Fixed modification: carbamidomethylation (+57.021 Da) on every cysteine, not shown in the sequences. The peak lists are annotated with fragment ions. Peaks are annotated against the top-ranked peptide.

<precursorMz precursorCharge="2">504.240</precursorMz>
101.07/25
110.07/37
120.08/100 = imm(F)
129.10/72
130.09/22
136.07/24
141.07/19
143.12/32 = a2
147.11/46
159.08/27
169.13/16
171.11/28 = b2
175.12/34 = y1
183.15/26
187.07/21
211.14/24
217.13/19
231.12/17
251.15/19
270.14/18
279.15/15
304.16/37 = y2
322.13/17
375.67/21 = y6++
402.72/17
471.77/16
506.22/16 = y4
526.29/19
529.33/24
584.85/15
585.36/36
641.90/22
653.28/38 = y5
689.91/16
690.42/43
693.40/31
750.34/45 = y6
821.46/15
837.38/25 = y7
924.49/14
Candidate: GLSPFSDER 0.99
Mods: none
Formula: C43H66N12O16
Share of listed intensity explained: 34%
Bonds covered: 6 of 8
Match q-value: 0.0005
Protein's organism: Flavobacterium johnsoniae
Order not shown by the fragments: G1-L2, S6-D7

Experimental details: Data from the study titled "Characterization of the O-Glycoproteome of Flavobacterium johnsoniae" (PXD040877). The sample material stems from Flavobacterium johnsoniae UW101. Sample conditions: strain: UW101; material: soluble fraction; extract: SDS-PAGE gel bands, trypsin digest. The sample was digested using trypsin. MS used: Orbitrap Fusion Lumos.